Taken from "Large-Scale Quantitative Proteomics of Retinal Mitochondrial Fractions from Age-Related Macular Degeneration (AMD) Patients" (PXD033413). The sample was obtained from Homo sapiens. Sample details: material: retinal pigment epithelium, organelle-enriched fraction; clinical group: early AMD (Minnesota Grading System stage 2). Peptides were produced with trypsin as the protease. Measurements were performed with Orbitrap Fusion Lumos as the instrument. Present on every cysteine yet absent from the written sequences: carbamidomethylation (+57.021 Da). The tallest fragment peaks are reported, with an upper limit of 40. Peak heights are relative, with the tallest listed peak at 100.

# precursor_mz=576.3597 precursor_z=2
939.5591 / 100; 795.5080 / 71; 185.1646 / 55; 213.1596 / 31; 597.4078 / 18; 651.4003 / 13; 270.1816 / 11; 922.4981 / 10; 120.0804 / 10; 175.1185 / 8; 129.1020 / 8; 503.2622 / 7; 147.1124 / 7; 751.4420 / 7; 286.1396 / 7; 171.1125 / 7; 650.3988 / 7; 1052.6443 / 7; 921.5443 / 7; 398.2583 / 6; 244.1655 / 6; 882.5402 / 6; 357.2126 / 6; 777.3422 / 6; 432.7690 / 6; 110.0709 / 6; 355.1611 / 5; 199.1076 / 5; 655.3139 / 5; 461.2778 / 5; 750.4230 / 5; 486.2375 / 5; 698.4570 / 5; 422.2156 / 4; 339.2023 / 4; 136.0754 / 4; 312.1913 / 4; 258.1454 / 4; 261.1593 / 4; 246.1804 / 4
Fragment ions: y1+ at 175.12, y5+ at 597.41, y6+ at 698.46, y7+ at 795.51, y7++ at 398.26, y8+ at 882.54, y9+ at 939.56, y10+ at 1052.64, b2+ at 213.16, b3+ at 270.18, b4+ at 357.21, y8-H2O++ at 432.77, y9-H2O+ at 921.54, y9-H2O++ at 461.28, b4-H2O+ at 339.20, a2+ at 185.16, int. LG at 171.11, int. PT at 199.11, int. LGS at 258.15, int. SPT at 286.14, int. TPL at 312.19
Candidates:
1. VLGSPTPLVLR 0.99
PTMs: none; Chemical formula: C53H94N14O14; Precursor error: -2.2 ppm; From protein: Contactin-3 (CNTN3, Q9P232); Protein positions: 207-217; Taxon: Homo sapiens; Measured neutral mass: 1150.705 Da; Order taken from the database: P7-L10